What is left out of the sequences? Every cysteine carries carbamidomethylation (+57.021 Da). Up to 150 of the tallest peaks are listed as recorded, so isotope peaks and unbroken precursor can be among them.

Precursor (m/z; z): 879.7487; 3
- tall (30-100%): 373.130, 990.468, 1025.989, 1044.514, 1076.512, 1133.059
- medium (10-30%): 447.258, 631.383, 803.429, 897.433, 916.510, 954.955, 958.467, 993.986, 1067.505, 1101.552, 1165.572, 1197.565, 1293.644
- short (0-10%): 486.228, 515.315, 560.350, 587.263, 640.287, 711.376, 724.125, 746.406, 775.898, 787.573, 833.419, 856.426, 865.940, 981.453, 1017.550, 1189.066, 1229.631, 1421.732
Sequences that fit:
* NEEITAADENEKEM[+15.9949]TLGDALTQAK	99%
Modifications: oxidation on M14
Elemental formula: C107H177N29O46S
Calculated monoisotopic mass: 2636.2123 Da
Intensity explained: 92%
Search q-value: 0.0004
Peak identities:
373.13,b3
447.26,y4
486.23,b4
560.35,y5
587.26,b5
631.38,y6
640.29,b6-H2O
711.38,y13++
746.41,y7
775.90,y14++
803.43,y8
897.43,y16++
916.51,y9
954.96,y17++
958.47,y18-CH4SO++
981.45,y18-H2O++
990.47,y18++
993.99,y19-CH4SO++
1017.55,y10
1025.99,y19++
1044.51,y20-CH4SO++
1067.51,y20-H2O++
1076.51,y20++
1133.06,y21++
1165.57,y22-CH4SO++
1189.07,y22-NH3++
1197.57,y22++
1293.64,y12
1421.73,y13

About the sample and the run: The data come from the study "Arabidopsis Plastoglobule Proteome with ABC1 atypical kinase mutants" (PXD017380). Species sampled: Arabidopsis thaliana. Sample conditions: strain: Col-0; time: 2.5 weeks growth; medium: soil, 16 hour photoperiod. For digestion, trypsin was used. Data were collected on Q Exactive.